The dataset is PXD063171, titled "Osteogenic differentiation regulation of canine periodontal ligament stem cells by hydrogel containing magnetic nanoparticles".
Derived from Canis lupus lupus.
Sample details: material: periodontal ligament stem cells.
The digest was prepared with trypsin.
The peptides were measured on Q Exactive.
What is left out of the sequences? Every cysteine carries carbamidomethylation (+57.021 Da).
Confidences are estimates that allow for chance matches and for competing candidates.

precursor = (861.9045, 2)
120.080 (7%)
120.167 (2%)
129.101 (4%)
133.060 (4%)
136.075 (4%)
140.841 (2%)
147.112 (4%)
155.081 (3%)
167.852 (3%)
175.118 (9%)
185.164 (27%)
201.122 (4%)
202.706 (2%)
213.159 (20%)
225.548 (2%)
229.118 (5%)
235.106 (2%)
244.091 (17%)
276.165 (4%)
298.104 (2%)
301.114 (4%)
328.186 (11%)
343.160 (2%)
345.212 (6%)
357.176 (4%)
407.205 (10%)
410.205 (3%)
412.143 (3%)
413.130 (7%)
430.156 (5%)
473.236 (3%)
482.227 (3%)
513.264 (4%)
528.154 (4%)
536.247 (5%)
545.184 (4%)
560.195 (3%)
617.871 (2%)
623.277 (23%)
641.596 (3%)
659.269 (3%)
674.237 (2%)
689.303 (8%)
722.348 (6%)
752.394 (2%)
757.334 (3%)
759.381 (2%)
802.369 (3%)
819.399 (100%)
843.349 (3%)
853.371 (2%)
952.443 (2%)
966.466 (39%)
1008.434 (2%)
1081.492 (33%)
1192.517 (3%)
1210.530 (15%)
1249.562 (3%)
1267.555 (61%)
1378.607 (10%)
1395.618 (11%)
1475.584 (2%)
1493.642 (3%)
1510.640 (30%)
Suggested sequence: VLDQGEDFPVSEMTR
Confidence: 99%
Mods: none
Molecular formula: C73H115N19O27S
Theoretical neutral mass: 1721.7931 Da
Bonds covered: 13 of 14
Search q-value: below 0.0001
Species: Canis lupus
Annotated peaks:
mz,ion
175.118,y1 +R
276.165,y2 +T
407.205,y3 +M
536.247,y4 +E
623.277,y5 +S
722.348,y6 +V
819.399,y7 +P
410.205,y7^2+
966.466,y8 +F
1081.492,y9 +D
1210.530,y10 +E
1267.555,y11 +G
1395.618,y12 +Q
1510.640,y13 +D
213.159,b2 +VL
328.186,b3 +D
513.264,b5 +QG
757.334,b7 +ED
802.369,y7-17
1192.517,y10-18
689.303,y12-18^2+
185.164,a2
201.122,LD-28 internal
229.118,LD internal
244.091,DQ internal
301.114,DQG internal
357.176,LDQ internal
430.156,DQGE internal
120.080,immonium F